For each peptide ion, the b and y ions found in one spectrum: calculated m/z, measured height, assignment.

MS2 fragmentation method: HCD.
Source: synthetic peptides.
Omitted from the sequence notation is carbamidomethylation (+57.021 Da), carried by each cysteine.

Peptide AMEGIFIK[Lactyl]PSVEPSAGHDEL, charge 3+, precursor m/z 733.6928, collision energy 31
132.102 = 581 y1
203.085 = 3457 b2
321.148 = 362 y6^2
332.127 = 489 b3
389.149 = 1741 b4
413.190 = 6548 y8^2
502.233 = 4172 b5
513.230 = 1327 y4
570.252 = 1356 y5
619.288 = 2118 y12^2
641.289 = 786 y6
649.301 = 3250 b6
719.346 = 291 y13^2
728.321 = 1464 y7
762.385 = 1622 b7
825.374 = 10000 y8
849.423 = 273 y15^2
912.453 = 164 b17^2
934.475 = 237 y17^2
954.416 = 855 y9
962.502 = 1959 b8
1140.517 = 1271 y11
1237.570 = 4121 y12

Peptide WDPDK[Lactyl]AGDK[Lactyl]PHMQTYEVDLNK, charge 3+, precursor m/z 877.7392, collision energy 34
147.113 = 8477 y1
261.156 = 10000 y2
302.114 = 2837 b2
374.240 = 7734 y3
489.267 = 5151 y4
514.193 = 1385 b4
588.335 = 2622 y5
689.327 = 1647 y11^2
714.309 = 1997 b5
717.378 = 1882 y6
737.853 = 5142 y12^2
837.911 = 3992 y13^2
880.441 = 1410 y7
923.936 = 5742 y15^2
959.454 = 8369 y16^2
981.489 = 3628 y8
1059.512 = 3088 y17^2
1109.547 = 2925 y9
1117.026 = 4338 y18^2
1165.552 = 5068 y19^2
1240.588 = 3655 y10
1377.647 = 2184 y11
1474.699 = 6675 y12

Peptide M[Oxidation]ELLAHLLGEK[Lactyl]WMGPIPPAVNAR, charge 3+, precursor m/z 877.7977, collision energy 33
175.119 = 720 y1
246.156 = 150 y2
277.085 = 673 b2
314.182 = 1077 y6^2
360.199 = 252 y3
362.709 = 5752 y7^2
390.169 = 1022 b3
459.267 = 235 y4
503.253 = 246 b4
530.305 = 659 y5
574.291 = 242 b5
627.357 = 2097 y6
662.352 = 629 b11^2
711.349 = 565 b6
724.410 = 10000 y7
755.392 = 515 b12^2
820.912 = 322 b13^2
824.433 = 931 b7
837.494 = 441 y8
849.423 = 386 b14^2
934.547 = 4839 y9
937.518 = 1763 b8
991.568 = 8105 y10
994.539 = 472 b9
1122.609 = 2450 y11
1123.582 = 2749 b10
1308.688 = 531 y12
1323.698 = 2277 b11
1509.777 = 680 b12
1640.818 = 350 b13
1697.839 = 240 b14

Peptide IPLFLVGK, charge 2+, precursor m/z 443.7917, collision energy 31
147.113 = 734 y1
204.134 = 1145 y2
211.144 = 2219 b2
282.181 = 19 y5^2
303.203 = 1002 y3
324.228 = 21 b3
338.723 = 33 y6^2
387.250 = 10000 y7^2
416.287 = 1112 y4
471.297 = 1240 b4
563.355 = 2983 y5
584.381 = 83 b5
676.439 = 3088 y6
740.471 = 94 b7
773.492 = 3464 y7

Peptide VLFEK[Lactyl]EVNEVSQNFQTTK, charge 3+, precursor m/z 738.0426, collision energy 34
147.113 = 4912 y1
213.160 = 3408 b2
248.160 = 1323 y2
349.208 = 2426 y3
360.228 = 461 b3
409.718 = 421 b6^2
459.253 = 646 b7^2
477.238 = 1334 y8^2
477.267 = 1637 y4
489.271 = 953 b4
580.795 = 289 b9^2
624.335 = 2479 y5
738.378 = 10000 y6
818.429 = 2749 b6
866.437 = 998 y7
917.498 = 812 b7
932.460 = 635 b15^2
953.469 = 9771 y8
1031.541 = 789 b8
1052.537 = 1826 y9
1160.583 = 2333 b9
1181.580 = 850 y10
1295.623 = 635 y11
1394.691 = 315 y12

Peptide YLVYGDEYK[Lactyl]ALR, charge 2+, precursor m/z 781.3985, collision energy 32
175.119 = 1368 y1
277.155 = 10000 b2
288.203 = 404 y2
359.240 = 989 y3
376.223 = 1782 b3
483.748 = 12 y7^2
539.286 = 69 b4
559.356 = 607 y4
593.791 = 362 y9^2
596.308 = 36 b5
643.325 = 46 y10^2
694.343 = 13 b11^2
711.335 = 36 b6
722.420 = 1070 y5
851.462 = 1399 y6
966.489 = 959 y7
1003.441 = 12 b8
1023.511 = 5566 y8
1186.574 = 6616 y9
1203.557 = 34 b9
1285.642 = 3086 y10
1398.726 = 213 y11

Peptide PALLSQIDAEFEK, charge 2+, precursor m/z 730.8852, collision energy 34
147.113 = 2379 y1
169.097 = 10000 b2
276.155 = 804 y2
282.181 = 8047 b3
395.265 = 1050 b4
423.224 = 2126 y3
552.266 = 1144 y4
610.356 = 399 b6
623.304 = 2063 y5
646.840 = 207 y11^2
723.440 = 229 b7
738.330 = 2178 y6
838.467 = 305 b8
851.415 = 1674 y7
979.473 = 933 y8
1066.505 = 6465 y9
1179.589 = 3279 y10
1292.673 = 2170 y11
1363.710 = 793 y12

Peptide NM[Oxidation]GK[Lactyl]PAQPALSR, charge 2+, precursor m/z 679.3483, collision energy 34
175.119 = 1624 y1
262.086 = 3672 b2
262.151 = 556 y2
319.107 = 1631 b3
519.223 = 751 b4
543.325 = 2678 y5
742.421 = 456 y7
839.473 = 10000 y8
1039.589 = 294 y9
1096.611 = 1263 y10